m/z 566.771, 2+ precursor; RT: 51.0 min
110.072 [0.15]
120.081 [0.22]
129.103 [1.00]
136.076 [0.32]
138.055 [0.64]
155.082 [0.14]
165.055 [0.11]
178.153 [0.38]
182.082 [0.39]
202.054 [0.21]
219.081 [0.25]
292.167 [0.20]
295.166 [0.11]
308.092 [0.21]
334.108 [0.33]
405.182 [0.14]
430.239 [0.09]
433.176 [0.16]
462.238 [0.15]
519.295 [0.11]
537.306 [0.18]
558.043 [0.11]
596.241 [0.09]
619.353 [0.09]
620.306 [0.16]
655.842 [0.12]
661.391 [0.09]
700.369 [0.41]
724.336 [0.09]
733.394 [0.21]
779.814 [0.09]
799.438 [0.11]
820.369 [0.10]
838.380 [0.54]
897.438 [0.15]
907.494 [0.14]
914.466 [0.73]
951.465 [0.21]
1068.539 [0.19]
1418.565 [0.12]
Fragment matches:
136.076,immonium Y
155.082,b2-CH4SO+
182.082,y1+
219.081,b2+
292.167,internal YK
295.166,y2+
334.108,b3+
405.182,a4+
433.176,b4+
519.295,y4-H2O+
537.306,y4+
596.241,b5+
700.369,y5+
724.336,b6+
799.438,y6+
820.369,b7-H2O+
838.380,b7+
897.438,y7-NH3+
914.466,y7+
951.465,b8+
Top hit: AM[Oxidation]DVYKNLY
Match probability: 0.99
Molecular formula: C51H77N11O16S; Backbone bonds with an ion: 7 of 8; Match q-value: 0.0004; Source protein: Eukaryotic translation initiation factor 3 subunit E (EIF3E, P60228)

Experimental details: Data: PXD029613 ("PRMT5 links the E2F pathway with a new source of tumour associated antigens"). In terms of species, the sample is from Homo sapiens. Sample conditions: strain: HCT116; material: colon cancer cells. Data were acquired on peptides that had not been treated with a protease. MS used: Orbitrap Fusion Lumos.